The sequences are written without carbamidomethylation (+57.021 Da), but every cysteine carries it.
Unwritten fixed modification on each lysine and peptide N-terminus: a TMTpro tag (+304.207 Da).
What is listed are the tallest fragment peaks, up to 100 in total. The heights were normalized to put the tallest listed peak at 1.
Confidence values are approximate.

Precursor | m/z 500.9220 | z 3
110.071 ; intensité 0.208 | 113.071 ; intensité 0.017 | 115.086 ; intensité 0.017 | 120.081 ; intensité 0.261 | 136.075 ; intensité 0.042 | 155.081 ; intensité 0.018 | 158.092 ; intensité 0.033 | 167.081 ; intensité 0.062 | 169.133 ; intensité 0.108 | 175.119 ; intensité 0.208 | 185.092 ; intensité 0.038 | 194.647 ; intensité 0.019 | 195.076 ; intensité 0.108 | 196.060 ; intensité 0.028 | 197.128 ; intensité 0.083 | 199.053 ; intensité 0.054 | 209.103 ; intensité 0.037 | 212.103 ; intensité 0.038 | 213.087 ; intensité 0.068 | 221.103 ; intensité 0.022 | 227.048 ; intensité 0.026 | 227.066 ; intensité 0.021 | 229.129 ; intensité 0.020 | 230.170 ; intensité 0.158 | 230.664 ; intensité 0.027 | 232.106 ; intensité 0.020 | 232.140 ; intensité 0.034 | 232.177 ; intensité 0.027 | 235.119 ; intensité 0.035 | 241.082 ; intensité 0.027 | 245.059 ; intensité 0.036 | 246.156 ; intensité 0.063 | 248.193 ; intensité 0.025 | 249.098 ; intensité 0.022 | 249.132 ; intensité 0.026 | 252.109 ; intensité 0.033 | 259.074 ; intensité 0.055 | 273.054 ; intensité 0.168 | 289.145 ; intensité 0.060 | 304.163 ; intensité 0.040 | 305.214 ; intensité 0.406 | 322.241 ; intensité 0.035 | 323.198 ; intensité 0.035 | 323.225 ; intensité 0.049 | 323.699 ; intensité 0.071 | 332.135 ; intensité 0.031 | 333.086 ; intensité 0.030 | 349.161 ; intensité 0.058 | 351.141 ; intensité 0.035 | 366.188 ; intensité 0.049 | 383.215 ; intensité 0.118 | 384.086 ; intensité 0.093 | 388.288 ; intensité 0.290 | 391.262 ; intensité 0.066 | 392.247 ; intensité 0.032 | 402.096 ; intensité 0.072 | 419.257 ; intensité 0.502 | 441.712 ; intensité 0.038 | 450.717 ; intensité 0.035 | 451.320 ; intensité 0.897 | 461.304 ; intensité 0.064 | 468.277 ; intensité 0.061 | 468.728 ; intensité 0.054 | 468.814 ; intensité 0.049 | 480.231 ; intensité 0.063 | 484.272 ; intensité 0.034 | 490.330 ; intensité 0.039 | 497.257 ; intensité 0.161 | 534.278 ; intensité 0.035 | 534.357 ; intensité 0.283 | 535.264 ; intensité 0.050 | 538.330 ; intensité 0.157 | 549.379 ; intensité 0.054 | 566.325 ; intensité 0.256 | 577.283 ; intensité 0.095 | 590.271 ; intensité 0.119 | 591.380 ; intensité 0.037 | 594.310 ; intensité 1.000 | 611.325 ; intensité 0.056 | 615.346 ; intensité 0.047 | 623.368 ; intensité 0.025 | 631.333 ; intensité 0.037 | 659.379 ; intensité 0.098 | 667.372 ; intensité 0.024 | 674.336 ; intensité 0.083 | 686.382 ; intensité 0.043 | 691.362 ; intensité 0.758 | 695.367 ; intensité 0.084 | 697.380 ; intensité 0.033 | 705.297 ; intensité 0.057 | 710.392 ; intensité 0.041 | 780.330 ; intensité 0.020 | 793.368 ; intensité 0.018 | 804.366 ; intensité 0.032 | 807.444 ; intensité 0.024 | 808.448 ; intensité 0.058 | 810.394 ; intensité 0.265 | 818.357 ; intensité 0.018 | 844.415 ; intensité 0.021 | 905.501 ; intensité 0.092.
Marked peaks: y5 594.31, y6 691.36, b1 419.26, tag ion 305.21, b4 810.39, F immonium 120.08, b2 566.33, y1 175.12, H immonium 110.07, y4 497.26, a2 538.33, y3 383.22, y5-NH3 577.28, b3 695.37, y6-NH3 674.34, DP internal 213.09, a1 391.26, y2 246.16, y4-NH3 480.23, y5-NH3++ 289.15, PNH internal 349.16, y3-NH3 366.19, DP-CO internal 185.09, PN internal 212.10, HA internal 209.10, NH internal 252.11, y1-NH3 158.09, y4++ 249.13, a3 667.37, y2-NH3 229.13, b4-NH3 793.37
ID: NFEDPPNHAR (confident)
Modifications: only the fixed ones; Elemental formula: C59[13C]7H98N18[15N]2O20; Calculated mass: 1499.7442 Da; Mass error: -0.0 ppm; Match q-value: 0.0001; From protein: DNA (cytosine-5)-methyltransferase 1 (Dnmt1, P13864); Protein positions: 1098-1107; Species: Mus musculus

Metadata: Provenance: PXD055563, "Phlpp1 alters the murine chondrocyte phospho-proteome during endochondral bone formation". Sampled organism(s): Mus musculus. Sample details: material: chondrocytes; extract: total protein (unenriched); fraction: 04. Peptides were produced with trypsin as the protease. The instrument used was Orbitrap Fusion Lumos.